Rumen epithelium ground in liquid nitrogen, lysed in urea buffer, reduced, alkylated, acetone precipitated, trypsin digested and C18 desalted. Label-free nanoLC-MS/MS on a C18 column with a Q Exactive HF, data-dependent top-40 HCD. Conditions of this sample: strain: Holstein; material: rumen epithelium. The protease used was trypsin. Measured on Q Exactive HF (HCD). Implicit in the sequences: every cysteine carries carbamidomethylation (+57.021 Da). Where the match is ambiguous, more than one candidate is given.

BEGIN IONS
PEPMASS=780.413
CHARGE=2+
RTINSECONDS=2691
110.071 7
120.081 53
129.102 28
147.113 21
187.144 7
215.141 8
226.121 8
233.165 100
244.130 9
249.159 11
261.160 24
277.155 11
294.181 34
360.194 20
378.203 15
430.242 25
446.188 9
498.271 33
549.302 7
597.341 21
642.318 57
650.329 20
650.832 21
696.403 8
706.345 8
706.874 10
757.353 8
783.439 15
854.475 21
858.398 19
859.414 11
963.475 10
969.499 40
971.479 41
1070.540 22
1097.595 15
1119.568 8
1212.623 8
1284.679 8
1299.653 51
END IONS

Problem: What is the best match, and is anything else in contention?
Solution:
1. FISDKDASVVGFFK	very high, 99%

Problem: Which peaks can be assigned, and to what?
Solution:
  233.165 a2+
  120.081 imm(F)
  1299.653 y12+
  969.499 y9+
  294.181 y2+
  498.271 y4+
  129.102 y1-H2O+
  261.160 b2+
  650.832 y12++ M+1
  854.475 y8+
  147.113 y1+
  597.341 y5+
  650.329 y12++
  1097.595 y10+
  783.439 y7+
  277.155 y2-NH3+
  963.475 b9+
  706.874 y13++
  244.130 internal DK
  446.188 internal SDKD
  1212.623 y11+
  1119.568 b11+
  696.403 y6+
  706.345 b6+
  549.302 y10++

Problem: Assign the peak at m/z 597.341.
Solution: For m/z 597.341, the assignment is y5+: the last 5 residues (VGFFK), charge 1+.

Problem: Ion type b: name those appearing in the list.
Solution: b2, b6, b9 and b11.